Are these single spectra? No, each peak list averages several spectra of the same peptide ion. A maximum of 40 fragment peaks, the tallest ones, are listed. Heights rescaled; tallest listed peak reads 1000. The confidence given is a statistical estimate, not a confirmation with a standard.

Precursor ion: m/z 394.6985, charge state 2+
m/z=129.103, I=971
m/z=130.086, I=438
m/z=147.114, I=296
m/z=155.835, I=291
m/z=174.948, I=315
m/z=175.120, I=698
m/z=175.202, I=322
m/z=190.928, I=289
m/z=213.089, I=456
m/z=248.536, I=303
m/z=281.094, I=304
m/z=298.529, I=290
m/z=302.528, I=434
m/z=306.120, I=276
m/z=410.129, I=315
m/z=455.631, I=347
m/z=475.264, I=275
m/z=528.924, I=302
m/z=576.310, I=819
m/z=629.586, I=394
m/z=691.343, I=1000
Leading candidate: PDTQATR, 0.99
Modifications: none
Elemental formula: C31H53N11O13
Calculated mass: 787.3824 Da
Matched intensity: 36%
Bond coverage: 4 of 6
Protein's organism: Escherichia coli
Order taken from the database: Q4-T6
Assigned peaks: 691.34 (y6), 576.31 (y5), 175.12 (y1), 213.09 (b2), 475.26 (y4)

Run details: Source organism: Escherichia coli. Precursors were fragmented using HCD.